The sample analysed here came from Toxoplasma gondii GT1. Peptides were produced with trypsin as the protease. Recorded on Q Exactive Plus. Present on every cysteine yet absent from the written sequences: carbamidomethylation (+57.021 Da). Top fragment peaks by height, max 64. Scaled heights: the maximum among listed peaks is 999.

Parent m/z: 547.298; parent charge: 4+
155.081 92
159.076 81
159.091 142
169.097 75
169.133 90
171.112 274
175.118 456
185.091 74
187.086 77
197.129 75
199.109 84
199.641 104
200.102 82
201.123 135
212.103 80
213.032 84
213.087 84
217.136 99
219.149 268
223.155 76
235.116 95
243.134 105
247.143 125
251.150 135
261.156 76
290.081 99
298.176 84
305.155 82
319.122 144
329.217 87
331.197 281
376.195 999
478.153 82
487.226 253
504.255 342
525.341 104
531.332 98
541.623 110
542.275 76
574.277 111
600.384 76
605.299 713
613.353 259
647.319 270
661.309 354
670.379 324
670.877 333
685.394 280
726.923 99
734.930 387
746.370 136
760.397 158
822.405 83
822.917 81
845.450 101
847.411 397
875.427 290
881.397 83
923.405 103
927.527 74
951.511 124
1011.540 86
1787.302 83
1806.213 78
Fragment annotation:
| m/z | ion |
|---|---|
| 175.12 | y(1) |
| 376.20 | y(4) |
| 504.26 | y(5) |
| 605.30 | y(6) |
| 847.41 | y(8) |
| 329.22 | b(3) |
| 525.34 | b(5) |
| 927.53 | b(9) |
| 613.35 | b(12)++ |
| 670.38 | b(13)++ |
| 726.92 | b(14)++ |
| 487.23 | y(5)-NH3 |
| 822.41 | y(16)-H2O++ |
| 822.92 | y(16)-NH3++ |
| 298.18 | int(VTP) |
| 670.88 | b(13)++ iso1 |
Ranking:
#1 KVTPVPAPHVQANLETQGGSR	99%
Modified residues: none; Theoretical neutral mass: 2185.1604 Da; Cleavages seen: 10 of 20; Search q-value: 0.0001; Protein match: Inner membrane complex protein IMC2A (TGGT1_228170, S7UX86); Precursor neutral mass: 2185.163 Da